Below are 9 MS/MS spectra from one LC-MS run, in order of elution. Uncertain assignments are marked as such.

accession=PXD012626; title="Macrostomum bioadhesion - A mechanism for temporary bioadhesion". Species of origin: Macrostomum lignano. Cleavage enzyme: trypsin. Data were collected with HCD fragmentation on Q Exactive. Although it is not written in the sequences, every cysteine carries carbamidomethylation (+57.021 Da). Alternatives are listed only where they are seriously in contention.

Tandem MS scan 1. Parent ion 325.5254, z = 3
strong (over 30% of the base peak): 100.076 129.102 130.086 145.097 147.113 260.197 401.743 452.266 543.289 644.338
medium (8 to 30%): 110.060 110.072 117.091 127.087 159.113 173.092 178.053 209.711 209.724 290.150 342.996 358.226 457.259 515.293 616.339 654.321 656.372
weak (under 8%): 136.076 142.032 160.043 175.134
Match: ATSVRAELK
Est. probability: 98%
Alternatives: none
Intensity explained: 55%; Order not shown by the fragments: V4-R5, A6-E7
Marked peaks:
y1-H2O: 129.102
y1: 147.113
y1-NH3: 130.086
y2: 260.197
a2: 145.097
y7++: 401.743
y8++: 452.266
b5: 515.293
b2: 173.092
y6++: 358.226

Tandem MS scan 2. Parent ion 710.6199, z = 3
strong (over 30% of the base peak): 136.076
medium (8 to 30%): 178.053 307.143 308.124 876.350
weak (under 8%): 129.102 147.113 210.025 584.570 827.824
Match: SGYAPTGDDGRCEDVNECK
Est. probability: 90%
Alternatives: none
Intensity explained: 86%; Species: Macrostomum lignano; Order not shown by the fragments: S1-Y3, T6-E17
Marked peaks:
immonium Y: 136.076
b3: 308.124
y2: 307.143
y15++: 876.350
y14++: 827.824
y1-H2O: 129.102
y1: 147.113

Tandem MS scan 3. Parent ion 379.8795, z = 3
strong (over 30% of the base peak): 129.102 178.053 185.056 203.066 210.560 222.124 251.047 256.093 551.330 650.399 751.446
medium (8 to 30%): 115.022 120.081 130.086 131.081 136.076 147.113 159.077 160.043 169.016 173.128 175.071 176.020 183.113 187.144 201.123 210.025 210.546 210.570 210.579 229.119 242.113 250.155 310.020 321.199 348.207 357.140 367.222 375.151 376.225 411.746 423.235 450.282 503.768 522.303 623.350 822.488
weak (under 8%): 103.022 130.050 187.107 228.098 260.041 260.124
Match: IDSATVTFRK
Est. probability: 99%
Alternatives: none
Intensity explained: 39%; Order not shown by the fragments: I1-D2, F8-R9
Marked peaks:
y4: 551.330
y6: 751.446
y5: 650.399
y1-H2O: 129.102
y1: 147.113
a2: 201.123
immonium F: 120.081
y3: 450.282
y1-NH3: 130.086
y7: 822.488
y7++: 411.746
internal SAT-H2O: 242.113
y6++: 376.225
internal DSAT: 375.151
b2: 229.119
y9-H2O++: 503.768
y6-H2O++: 367.222
internal SAT: 260.124

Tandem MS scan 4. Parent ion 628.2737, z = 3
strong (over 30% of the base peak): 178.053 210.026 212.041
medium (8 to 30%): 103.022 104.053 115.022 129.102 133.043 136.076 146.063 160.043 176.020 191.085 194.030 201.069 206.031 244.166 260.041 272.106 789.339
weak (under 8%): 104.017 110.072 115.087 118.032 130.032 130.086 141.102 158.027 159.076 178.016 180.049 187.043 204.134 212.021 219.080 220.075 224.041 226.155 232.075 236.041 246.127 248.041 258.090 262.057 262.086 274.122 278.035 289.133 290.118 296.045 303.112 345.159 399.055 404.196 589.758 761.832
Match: MSAACLATCKPGCACPK
Est. probability: 90%
Alternatives: none
Intensity explained: 25%; Order not shown by the fragments: M1-S2, C5-A7, T8-K10, P11-A14, P16-K17
Marked peaks:
immonium M: 104.053
y1-H2O: 129.102
y7: 789.339
immonium C(cam): 133.043
b3-H2O: 272.106
a2: 191.085
y2: 244.166
b2-H2O: 201.069
b3: 290.118
b2: 219.080
y10++: 589.758
y2-H2O: 226.155
y13++: 761.832
y3: 404.196
y1-NH3: 130.086

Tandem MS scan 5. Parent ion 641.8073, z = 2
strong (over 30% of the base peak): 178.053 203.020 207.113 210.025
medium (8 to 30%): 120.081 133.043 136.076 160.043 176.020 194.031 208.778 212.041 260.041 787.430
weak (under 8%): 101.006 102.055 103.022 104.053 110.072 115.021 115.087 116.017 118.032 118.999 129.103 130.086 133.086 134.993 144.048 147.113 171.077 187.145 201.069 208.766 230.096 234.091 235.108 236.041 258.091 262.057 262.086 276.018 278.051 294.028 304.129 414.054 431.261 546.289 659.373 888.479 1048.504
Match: SFCTGAIDGNLK
Est. probability: 99%
Alternatives: none
Intensity explained: 27%; Order not shown by the fragments: S1-F2, G5-A6, G9-L11
Marked peaks:
a2: 207.113
immonium C(cam): 133.043
immonium F: 120.081
y8: 787.430
y4: 431.261
y1-H2O: 129.103
b2: 235.108
y5: 546.289
y9: 888.479
y6: 659.373
y1: 147.113
y10: 1048.504
y1-NH3: 130.086

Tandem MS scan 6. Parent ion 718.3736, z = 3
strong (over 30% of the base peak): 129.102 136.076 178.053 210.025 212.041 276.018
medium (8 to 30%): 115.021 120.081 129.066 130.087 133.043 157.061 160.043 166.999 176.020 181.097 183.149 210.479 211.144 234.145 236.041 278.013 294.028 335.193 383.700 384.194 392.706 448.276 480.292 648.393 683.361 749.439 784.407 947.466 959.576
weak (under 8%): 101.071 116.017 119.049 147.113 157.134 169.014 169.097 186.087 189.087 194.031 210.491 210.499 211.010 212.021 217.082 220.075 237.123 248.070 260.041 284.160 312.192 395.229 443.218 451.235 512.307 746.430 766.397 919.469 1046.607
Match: QLRNGNTYCSPITTVITSK
Est. probability: 99%
Alternatives: none
Intensity explained: 42%; Order not shown by the fragments: Q1-N6, P11-I12, T14-V15
Marked peaks:
immonium Y: 136.076
y1-H2O: 129.102
immonium C(cam): 133.043
y9: 959.576
y7: 749.439
b7: 784.407
y3: 335.193
y4: 448.276
y9++: 480.292
b6: 683.361
b7-NH3++: 384.194
b7-H2O++: 383.700
y6: 648.393
y2: 234.145
y1-NH3: 130.087
b8: 947.466
b7++: 392.706
internal PITTV: 512.307
y1: 147.113
y10: 1046.607
a8: 919.469
b7-H2O: 766.397
internal PIT: 312.192
a1: 101.071

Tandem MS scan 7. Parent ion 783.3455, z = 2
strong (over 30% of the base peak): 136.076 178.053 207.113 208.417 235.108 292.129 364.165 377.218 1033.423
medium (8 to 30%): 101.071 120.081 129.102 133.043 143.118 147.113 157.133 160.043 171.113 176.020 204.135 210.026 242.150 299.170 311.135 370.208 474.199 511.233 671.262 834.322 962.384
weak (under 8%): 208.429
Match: YAGLQAGAYCFCGK
Est. probability: 99%
Alternatives: none
Intensity explained: 70%; Order not shown by the fragments: Y1-A2, L4-Q5, G7-A8
Marked peaks:
b3: 292.129
immonium Y: 136.076
b2: 235.108
a2: 207.113
y3: 364.165
y9: 1033.423
y8: 962.384
y4: 511.233
internal GL-CO: 143.118
y1-H2O: 129.102
immonium Q: 101.071
immonium F: 120.081
internal LQ: 242.150
y2: 204.135
y5: 671.262
y6: 834.322
internal GL: 171.113
internal GLQ: 299.170
internal AGLQ: 370.208
immonium C(cam): 133.043
y1: 147.113

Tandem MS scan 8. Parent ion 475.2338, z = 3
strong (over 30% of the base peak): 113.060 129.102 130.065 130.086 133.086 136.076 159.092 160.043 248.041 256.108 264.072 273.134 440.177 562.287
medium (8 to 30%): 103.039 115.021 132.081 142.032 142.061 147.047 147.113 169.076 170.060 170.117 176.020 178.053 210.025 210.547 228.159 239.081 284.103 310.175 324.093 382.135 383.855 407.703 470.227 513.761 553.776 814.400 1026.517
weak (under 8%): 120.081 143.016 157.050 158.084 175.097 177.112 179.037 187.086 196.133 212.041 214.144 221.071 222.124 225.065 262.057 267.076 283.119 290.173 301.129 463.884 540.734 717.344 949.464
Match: NWPPRWYNYK
Est. probability: 75%
Alternatives: another sequence or form - 25%
Marked peaks:
a2: 273.134
immonium W: 159.092
immonium Y: 136.076
y8++: 562.287
y1-H2O: 129.102
y1-NH3: 130.086
y1: 147.113
y7++: 513.761
y2: 310.175
internal PPRWYN: 814.400
y7: 1026.517
y8-NH3++: 553.776
b2-NH3: 284.103
b2: 301.129
internal PRWYN: 717.344
b2-H2O: 283.119

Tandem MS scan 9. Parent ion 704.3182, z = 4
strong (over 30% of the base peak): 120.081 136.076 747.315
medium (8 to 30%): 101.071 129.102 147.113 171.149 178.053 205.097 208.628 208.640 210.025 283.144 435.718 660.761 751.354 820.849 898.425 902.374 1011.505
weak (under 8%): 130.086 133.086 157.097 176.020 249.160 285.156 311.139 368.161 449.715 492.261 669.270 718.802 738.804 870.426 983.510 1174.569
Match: TCRLYGFLYFGVQNGDECRCGNK
Est. probability: 90%
Alternatives: none
Intensity explained: 81%; Order not shown by the fragments: T1-G6, Q13-N22
Marked peaks:
immonium Y: 136.076
immonium F: 120.081
y13++: 747.315
y1-H2O: 129.102
b7: 898.425
y14++: 820.849
b8: 1011.505
internal YF-CO: 283.144
y15++: 902.374
immonium Q: 101.071
y11-NH3++: 660.761
y1: 147.113
internal GF: 205.097
b6: 751.354
a7: 870.426
y12++: 718.802
y11++: 669.270
y1-NH3: 130.086
y13-NH3++: 738.804
internal YGF: 368.161
a8: 983.510
b9: 1174.569
internal GVQ: 285.156
internal YF: 311.139
b7++: 449.715
internal GV: 157.097